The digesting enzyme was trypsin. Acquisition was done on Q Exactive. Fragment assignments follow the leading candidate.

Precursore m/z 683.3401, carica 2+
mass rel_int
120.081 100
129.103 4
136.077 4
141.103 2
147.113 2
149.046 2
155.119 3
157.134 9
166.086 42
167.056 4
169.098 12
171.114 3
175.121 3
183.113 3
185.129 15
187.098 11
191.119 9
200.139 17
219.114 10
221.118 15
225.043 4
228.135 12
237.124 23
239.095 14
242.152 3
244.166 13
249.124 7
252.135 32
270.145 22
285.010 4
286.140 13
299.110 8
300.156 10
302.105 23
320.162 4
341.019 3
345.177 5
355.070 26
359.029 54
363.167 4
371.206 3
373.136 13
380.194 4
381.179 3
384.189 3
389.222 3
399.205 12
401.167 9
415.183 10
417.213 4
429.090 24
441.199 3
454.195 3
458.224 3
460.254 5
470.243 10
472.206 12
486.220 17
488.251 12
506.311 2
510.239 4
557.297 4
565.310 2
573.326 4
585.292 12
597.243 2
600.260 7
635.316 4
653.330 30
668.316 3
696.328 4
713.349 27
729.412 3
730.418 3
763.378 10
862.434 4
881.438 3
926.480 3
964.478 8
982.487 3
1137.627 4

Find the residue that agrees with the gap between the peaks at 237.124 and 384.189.
The distance between the peaks is 147.065, which fits the residue mass of phenylalanine (F), 147.068.

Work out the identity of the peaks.
166.09,y1
237.12,y2
384.19,y3
653.33,y6
185.13,b2
300.16,b3
415.18,b4
486.22,b5
585.29,b6
713.35,b7
881.44,b9
982.49,b10
219.11,y2-H2O
635.32,y6-H2O
763.38,y7-H2O
964.48,b10-H2O
157.13,a2
458.22,a5
557.30,a6
252.14,int(PAT-H2O)
270.15,int(PAT)
286.14,int(DAV)
320.16,int(ATF)
373.14,int(ADDA)
401.17,int(DDAV)
417.21,int(PATF)
488.25,int(PATFA)
120.08,F immonium

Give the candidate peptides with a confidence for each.
LADDAVQPATFAF
Confidence in the match: 99%

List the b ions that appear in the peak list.
b2, b3, b4, b5, b6, b7, b9 and b10.